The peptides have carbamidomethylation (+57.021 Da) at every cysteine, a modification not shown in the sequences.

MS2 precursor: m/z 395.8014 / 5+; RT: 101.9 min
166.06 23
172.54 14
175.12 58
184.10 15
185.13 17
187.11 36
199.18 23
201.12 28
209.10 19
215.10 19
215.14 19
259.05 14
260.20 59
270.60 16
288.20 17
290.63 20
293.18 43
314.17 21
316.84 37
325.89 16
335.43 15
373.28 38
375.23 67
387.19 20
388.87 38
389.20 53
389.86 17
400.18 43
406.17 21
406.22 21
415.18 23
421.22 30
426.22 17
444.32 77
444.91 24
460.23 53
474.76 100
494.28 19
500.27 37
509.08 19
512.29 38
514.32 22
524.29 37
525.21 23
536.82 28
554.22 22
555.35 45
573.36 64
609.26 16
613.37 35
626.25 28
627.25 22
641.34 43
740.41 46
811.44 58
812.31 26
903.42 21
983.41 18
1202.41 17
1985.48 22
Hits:
  QFHETADVVHAVEHSLR (prob. 99%)
Intensity explained: 40%
Bond coverage: 12 of 16
Species: Aquifex aeolicus
Order not fixed by the main ion series: Q1-T5
Explained peaks:
m/z 175.12: y(1)
m/z 288.20: y(2)
m/z 375.23: y(3)
m/z 512.29: y(4)
m/z 641.34: y(5)
m/z 740.41: y(6)
m/z 811.44: y(7)
m/z 406.22: y(7)++
m/z 474.76: y(8)++
m/z 316.84: y(8)+++
m/z 524.29: y(9)++
m/z 421.22: y(11)+++
m/z 444.91: y(12)+++
m/z 415.18: b(7)++
m/z 494.28: y(4)-H2O
m/z 525.21: b(4)-NH3
m/z 626.25: b(5)-NH3
m/z 812.31: b(7)-NH3
m/z 406.17: b(7)-H2O++
m/z 314.17: int(DVV)
m/z 387.19: int(TADV)

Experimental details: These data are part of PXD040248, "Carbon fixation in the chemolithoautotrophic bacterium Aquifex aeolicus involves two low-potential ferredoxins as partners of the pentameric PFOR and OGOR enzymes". The biological material was derived from Aquifex aeolicus. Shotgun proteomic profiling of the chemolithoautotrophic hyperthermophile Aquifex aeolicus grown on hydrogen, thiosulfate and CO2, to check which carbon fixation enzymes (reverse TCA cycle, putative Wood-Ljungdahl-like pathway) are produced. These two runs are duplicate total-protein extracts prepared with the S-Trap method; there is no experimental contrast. Recorded for this sample: strain: VF5; material: cells; medium: SME mineral medium with thiosulfate under H2/CO2; time: late exponential phase; extract: total protein extract (5% SDS), S-Trap digestion. Proteins were cut into peptides with trypsin. The measurements used Q Exactive as the mass spectrometer and HCD for fragmentation.